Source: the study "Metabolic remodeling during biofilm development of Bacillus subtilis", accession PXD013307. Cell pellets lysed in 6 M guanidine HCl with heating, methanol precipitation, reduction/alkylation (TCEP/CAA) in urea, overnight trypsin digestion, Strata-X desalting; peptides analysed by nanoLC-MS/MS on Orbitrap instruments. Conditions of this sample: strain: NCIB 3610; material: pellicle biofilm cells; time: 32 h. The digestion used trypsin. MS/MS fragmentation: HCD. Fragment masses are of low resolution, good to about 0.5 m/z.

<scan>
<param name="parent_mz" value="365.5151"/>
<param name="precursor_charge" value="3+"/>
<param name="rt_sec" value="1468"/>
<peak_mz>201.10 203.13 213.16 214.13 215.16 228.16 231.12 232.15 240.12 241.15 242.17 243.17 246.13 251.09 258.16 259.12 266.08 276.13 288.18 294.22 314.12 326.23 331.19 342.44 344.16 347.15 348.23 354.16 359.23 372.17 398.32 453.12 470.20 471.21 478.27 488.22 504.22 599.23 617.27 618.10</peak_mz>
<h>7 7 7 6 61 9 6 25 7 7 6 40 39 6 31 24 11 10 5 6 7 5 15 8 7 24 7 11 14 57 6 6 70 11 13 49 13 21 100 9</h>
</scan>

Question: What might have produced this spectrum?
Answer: RTPDFMAEK (secure)

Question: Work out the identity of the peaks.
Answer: 241.15 b2-NH3; 258.16 b2; 276.13 y2; 347.15 y3; 470.20 b4 or y8 2+; 478.27 y4; 599.23 b5-H2O; 617.27 b5; 618.10 b5 13C

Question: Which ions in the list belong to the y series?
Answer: y2, y3 and y4.

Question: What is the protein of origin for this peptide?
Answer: Alkaline phosphatase 3 (phoB, P19405), residues 348 to 356.